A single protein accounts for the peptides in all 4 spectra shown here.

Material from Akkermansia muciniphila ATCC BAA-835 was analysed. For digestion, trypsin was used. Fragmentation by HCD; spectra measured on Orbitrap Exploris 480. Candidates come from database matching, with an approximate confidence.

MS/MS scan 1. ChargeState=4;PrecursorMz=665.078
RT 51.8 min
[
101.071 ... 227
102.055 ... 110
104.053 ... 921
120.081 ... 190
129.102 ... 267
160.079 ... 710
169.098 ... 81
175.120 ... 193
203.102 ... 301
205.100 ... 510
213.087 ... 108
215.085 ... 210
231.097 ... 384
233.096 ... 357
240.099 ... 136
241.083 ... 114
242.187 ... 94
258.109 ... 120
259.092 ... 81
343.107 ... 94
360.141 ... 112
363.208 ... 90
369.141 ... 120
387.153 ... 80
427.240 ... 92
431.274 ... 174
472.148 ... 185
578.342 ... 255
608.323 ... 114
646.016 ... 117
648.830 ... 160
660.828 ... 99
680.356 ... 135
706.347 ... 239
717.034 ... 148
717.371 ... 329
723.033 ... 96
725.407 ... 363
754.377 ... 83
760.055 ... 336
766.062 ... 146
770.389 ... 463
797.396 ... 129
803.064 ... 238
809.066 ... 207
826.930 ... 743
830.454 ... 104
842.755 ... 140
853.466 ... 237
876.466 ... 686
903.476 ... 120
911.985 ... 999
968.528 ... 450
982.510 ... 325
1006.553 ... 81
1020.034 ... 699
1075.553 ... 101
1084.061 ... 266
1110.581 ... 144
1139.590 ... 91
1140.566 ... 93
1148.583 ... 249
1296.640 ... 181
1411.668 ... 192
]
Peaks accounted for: 101.07 [immonium Q], 102.06 [immonium E], 104.05 [immonium M], 120.08 [immonium F], 175.12 [y1], 203.10 [int(TE-28)], 205.10 [a2], 213.09 [int(TE-18)], 215.09 [b2-18], 231.10 [int(TE)], 233.10 [b2], 240.10 [int(EQ-18)], 241.08 [int(EE-18)], 242.19 [int(LK)], 258.11 [int(EQ)], 259.09 [int(EE)], 360.14 [int(TEE)], 363.21 [y5(2+)], 369.14 [int(EEQ-18)], 387.15 [int(EEQ)], 427.24 [y6(2+)], 431.27 [y3], 578.34 [y4], 608.32 [y14(3+)], 646.02 [y15(3+)], 648.83 [y9(2+)], 660.83 [prec-17(4+)], 680.36 [y16(3+)], 706.35 [y10(2+)], 723.03 [y17(3+)], 725.41 [y5], 766.06 [y18(3+)], 770.39 [y11(2+)], 809.07 [y19(3+)], 826.93 [y12(2+)], 842.76 [y20(3+)], 853.47 [y6], 876.47 [y13(2+)], 903.48 [y14-17(2+)], 911.99 [y14(2+)], 968.53 [y15(2+)], 982.51 [y7], 1020.03 [y16(2+)], 1075.55 [y17-17(2+)], 1084.06 [y17(2+)], 1110.58 [y8], 1139.59 [y18-18(2+)], 1148.58 [y18(2+)], 1296.64 [y9], 1411.67 [y10]
Peptide call: MTEEQCLAVLKDWQEQFFQKR
Probability correct: 0.99
Competing matches: none close

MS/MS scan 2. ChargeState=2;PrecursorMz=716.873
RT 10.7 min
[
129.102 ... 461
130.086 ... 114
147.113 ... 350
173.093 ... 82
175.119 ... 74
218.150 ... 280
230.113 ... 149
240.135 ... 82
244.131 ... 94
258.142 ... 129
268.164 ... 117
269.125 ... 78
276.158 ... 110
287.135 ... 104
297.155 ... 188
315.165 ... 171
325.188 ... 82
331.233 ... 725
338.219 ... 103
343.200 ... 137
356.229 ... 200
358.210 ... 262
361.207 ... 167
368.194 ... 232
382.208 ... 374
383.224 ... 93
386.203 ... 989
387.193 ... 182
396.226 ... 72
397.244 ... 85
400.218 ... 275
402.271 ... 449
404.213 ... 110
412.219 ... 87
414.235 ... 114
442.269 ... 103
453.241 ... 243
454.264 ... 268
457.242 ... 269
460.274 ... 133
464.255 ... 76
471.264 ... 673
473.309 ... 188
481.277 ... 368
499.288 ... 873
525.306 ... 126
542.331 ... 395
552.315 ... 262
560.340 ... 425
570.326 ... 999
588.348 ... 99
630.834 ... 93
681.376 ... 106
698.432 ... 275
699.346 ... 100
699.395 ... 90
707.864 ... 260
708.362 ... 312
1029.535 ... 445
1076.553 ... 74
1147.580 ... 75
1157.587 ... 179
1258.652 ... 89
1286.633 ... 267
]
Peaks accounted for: 129.10 [y1-18], 130.09 [y1-17], 147.11 [y1], 173.09 [b2], 258.14 [y2-18], 268.16 [b3-18], 276.16 [y2], 386.20 [y3-18], 387.19 [y3-17], 404.21 [y3], 414.24 [b8(2+)], 630.83 [y11(2+)], 707.86 [prec-18(2+)], 708.36 [prec-17(2+)], 1029.54 [b10], 1076.55 [y9], 1147.58 [y10], 1157.59 [b11], 1286.63 [b12]
Peptide call: ATLALRNSSDQEK
Probability correct: 0.98
Competing matches: none close

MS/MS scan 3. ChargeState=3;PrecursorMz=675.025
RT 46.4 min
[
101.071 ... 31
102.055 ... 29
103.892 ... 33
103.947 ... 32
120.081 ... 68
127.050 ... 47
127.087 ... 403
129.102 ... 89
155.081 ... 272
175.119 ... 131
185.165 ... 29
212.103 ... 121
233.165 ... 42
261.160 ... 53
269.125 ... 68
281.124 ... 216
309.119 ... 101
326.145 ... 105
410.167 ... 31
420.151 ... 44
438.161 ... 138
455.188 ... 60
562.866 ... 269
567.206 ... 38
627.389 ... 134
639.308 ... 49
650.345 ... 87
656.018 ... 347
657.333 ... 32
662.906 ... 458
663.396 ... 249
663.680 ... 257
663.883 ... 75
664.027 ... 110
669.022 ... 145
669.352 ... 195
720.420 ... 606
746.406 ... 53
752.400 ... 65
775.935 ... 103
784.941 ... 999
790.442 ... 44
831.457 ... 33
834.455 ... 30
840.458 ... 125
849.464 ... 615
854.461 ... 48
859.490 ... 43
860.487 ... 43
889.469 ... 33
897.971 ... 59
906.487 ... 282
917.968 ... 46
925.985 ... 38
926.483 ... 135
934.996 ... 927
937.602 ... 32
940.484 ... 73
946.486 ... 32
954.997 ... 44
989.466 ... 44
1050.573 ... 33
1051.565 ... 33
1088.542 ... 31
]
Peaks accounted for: 102.06 [immonium E], 127.09 [a2], 155.08 [b2], 175.12 [y1], 212.10 [b3], 269.13 [int(PGN)], 309.12 [b4-17], 326.15 [b4], 438.16 [b5-17], 455.19 [b5], 562.87 [y10(2+)], 567.21 [b6-17], 627.39 [y11(2+)], 656.02 [y18(3+)], 662.91 [y12(2+)], 669.02 [prec-18(3+)], 669.35 [prec-17(3+)], 720.42 [y13(2+)], 775.94 [y14-18(2+)], 784.94 [y14(2+)], 840.46 [y15-18(2+)], 849.46 [y15(2+)], 897.97 [y16-17(2+)], 906.49 [y16(2+)], 925.99 [y17-18(2+)], 926.48 [y17-17(2+)], 935.00 [y17(2+)], 937.60 [y8-17]
Peptide call: GPGNEEDAEGIIRVLNALR
Probability correct: 0.99
Competing matches: none close

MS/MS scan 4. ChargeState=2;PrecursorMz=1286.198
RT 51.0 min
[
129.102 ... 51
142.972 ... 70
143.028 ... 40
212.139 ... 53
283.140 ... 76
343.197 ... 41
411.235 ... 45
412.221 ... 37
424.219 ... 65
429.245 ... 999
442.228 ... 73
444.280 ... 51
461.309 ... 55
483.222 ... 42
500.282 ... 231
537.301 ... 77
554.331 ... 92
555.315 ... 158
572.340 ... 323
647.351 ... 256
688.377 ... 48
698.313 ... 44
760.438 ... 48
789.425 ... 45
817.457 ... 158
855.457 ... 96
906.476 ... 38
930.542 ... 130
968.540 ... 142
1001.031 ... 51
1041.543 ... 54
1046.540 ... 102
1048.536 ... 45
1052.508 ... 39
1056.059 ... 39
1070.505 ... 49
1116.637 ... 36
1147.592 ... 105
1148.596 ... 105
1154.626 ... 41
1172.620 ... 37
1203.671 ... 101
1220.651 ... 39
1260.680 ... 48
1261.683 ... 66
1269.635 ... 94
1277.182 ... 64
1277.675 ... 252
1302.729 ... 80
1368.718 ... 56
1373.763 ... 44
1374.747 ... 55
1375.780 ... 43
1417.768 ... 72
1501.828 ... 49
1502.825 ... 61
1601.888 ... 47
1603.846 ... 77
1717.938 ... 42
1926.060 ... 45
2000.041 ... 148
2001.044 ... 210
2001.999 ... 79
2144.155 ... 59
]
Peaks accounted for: 129.10 [y1-18], 212.14 [b2-18], 283.14 [int(QPG)], 343.20 [int(TLQ)], 411.24 [y4-18], 412.22 [y4-17], 429.25 [y4], 444.28 [b4], 500.28 [y5], 554.33 [b5-18], 555.32 [b5-17], 572.34 [b5], 647.35 [y6], 698.31 [int(PGEIWD)], 760.44 [y7], 817.46 [y8], 855.46 [b8], 906.48 [b17(2+)], 930.54 [y9], 968.54 [b9], 1116.64 [y11], 1154.63 [b10], 1203.67 [y12], 1269.64 [b11], 1277.18 [prec-18(2+)], 1277.68 [prec-17(2+)], 1302.73 [y13], 1368.72 [b12], 1417.77 [y14], 1603.85 [y15], 2000.04 [y19], 2001.04 [y19 13C]
Peptide call: KTTLQPGEIWDVSSVLGIFAPGQK
Probability correct: 0.99
Competing matches: none close

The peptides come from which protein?
Enterotoxin (Amuc_0216, B2UMB0).

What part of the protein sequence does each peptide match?
KTTLQPGEIWDVSSVLGIFAPGQK (376-399), MTEEQCLAVLKDWQEQFFQKR (441-461), GPGNEEDAEGIIRVLNALR (578-596), ATLALRNSSDQEK (769-781).

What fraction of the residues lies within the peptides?
77 of 845 residues; coverage 9%.